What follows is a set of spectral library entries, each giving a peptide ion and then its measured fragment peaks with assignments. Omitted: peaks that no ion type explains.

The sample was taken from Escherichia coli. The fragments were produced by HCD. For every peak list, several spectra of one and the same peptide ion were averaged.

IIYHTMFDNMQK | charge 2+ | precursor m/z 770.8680
110.072:465 imm H
129.103:999 y1-H2O
130.087:122 y1-NH3
136.077:174 imm Y
147.114:193 y1
199.182:542 a2
227.177:301 b2
258.146:180 y2-NH3
520.258:172 y4
567.249:187 y9-H2O²⁺
576.256:189 y9²⁺
648.782:142 y10-H2O²⁺
782.354:123 y6
913.395:197 y7
1014.444:452 y8
1135.526:152 b9
1314.571:127 y10
Conf.: very high

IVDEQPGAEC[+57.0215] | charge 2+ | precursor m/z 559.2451
84.045:104 imm E-H2O
86.097:550 imm L/I
101.071:96 imm Q
102.055:96 imm E
129.066:108 internal-GA
133.043:233 imm C(cam)
155.081:106 internal-PG
179.048:999 y1
185.165:378 a2
213.160:208 b2
245.076:204 internal-DE
290.080:466 y2-H2O
308.090:107 y2
328.186:113 b3
373.135:197 internal-DEQ
457.228:62 b4
515.190:78 y5-H2O
533.201:451 y5
585.287:70 b5
Conf.: very high

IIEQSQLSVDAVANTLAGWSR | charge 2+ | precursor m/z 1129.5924
175.119:221 y1
197.129:104 internal-TL-H2O
199.181:267 a2
215.140:127 internal-TL
227.176:246 b2
230.114:126 internal-EQ-CO
240.098:157 internal-EQ-H2O
243.134:122 internal-IE
258.109:139 internal-EQ
262.151:223 y2
356.219:109 b3
371.193:119 internal-IEQ
484.278:112 b4
505.252:344 y4
571.310:108 b5
576.290:312 y5
689.371:130 y6
699.369:206 b6
812.457:146 b7
904.466:291 y8
975.502:710 y9
1074.571:288 y10
1145.606:415 y11
1260.636:780 y12
1359.701:375 y13
1446.735:999 y14
1559.818:471 y15
1687.876:176 y16
1774.913:268 y17
Conf.: very high

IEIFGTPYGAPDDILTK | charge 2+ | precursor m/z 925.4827
129.102:87 y1-H2O
136.076:71 imm Y
147.113:70 y1
215.139:236 a2
233.165:91 internal-IF-CO
243.134:797 b2
244.134:105 b2 isotope
248.161:91 y2
261.160:97 internal-IF
288.135:87 internal-FGT-H2O
306.145:72 internal-FGT
356.219:238 b3
361.245:91 y3
474.329:85 y4
589.356:97 y5
595.309:110 y11²⁺
643.344:85 b6-H2O
801.435:453 y7
872.473:80 y8
929.494:246 y9
1092.558:111 y10
1171.598:70 y11-H2O
1189.610:999 y11
1290.657:76 y12
1291.652:86 y12 isotope
1329.669:64 y13-H2O
1347.679:188 y13
1494.750:94 y14
Conf.: very high